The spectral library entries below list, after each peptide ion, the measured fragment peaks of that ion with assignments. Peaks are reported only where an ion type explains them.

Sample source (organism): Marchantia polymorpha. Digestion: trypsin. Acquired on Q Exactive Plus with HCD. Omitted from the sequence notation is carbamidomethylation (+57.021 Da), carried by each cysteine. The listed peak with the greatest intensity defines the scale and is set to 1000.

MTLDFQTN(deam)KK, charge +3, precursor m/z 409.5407
101.071  236 Q immonium
104.053  790 M immonium
120.081  891 F immonium
129.102  1000 y1-H2O
130.086  200 y1-NH3
147.112  404 y1
205.100  268 a2
233.094  182 b2
275.207  657 y2
390.230  179 y3
491.283  284 y4
766.404  123 y6
863.417  121 y7-H2O
881.434  320 y7
Assignment confidence: firm, 99%